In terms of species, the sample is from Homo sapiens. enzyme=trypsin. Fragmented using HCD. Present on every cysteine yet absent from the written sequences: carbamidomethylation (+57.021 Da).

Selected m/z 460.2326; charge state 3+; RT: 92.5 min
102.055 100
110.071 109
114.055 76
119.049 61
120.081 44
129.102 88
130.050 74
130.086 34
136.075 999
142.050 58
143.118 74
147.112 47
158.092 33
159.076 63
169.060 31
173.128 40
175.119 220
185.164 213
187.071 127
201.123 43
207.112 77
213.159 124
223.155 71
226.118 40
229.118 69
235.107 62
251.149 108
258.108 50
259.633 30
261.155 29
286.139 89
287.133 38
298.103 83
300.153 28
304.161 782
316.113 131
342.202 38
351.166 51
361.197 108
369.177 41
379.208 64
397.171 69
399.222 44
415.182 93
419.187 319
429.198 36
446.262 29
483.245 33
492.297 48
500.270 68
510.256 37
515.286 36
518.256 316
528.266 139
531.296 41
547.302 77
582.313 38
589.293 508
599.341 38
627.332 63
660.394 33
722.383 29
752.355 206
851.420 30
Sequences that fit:
* LVEGEVYAVDER (99%)
Modifications: none
Molecular formula: C60H95N15O22
Calculated monoisotopic mass: 1377.6776 Da
Precursor error: -1.2 ppm
Bonds covered: 10 of 11
Protein's organism: Homo sapiens
Neutral mass: 1377.676 Da
Order taken from the database: L1-V2
Peak annotations:
102.055 100 imm(E)
110.071 109 none
114.055 76 none
119.049 61 none
120.081 44 none
129.102 88 none
130.050 74 none
130.086 34 none
136.075 999 imm(Y)
142.050 58 none
143.118 74 none
147.112 47 none
158.092 33 y1-NH3+
159.076 63 internal EG-CO
169.060 31 internal EG-H2O
173.128 40 none
175.119 220 y1+
185.164 213 a2+
187.071 127 internal EG
201.123 43 internal VE-CO
207.112 77 internal YA-CO
213.159 124 b2+
223.155 71 none
226.118 40 none
229.118 69 internal VE
235.107 62 internal YA
251.149 108 none
258.108 50 none
259.633 30 y4++
261.155 29 none
286.139 89 internal VEG
287.133 38 y2-NH3+
298.103 83 internal EGE-H2O
300.153 28 none
304.161 782 y2+
316.113 131 internal EGE
342.202 38 b3+
351.166 51 none
361.197 108 none
369.177 41 none
379.208 64 none
397.171 69 none
399.222 44 b4+
415.182 93 internal VEGE
419.187 319 y3+
429.198 36 none
446.262 29 none
483.245 33 none
492.297 48 none
500.270 68 a5+
510.256 37 b5-H2O+
515.286 36 none
518.256 316 y4+
528.266 139 b5+
531.296 41 none
547.302 77 none
582.313 38 none
589.293 508 y5+
599.341 38 a6+
627.332 63 b6+
660.394 33 none
722.383 29 none
752.355 206 y6+
851.420 30 y7+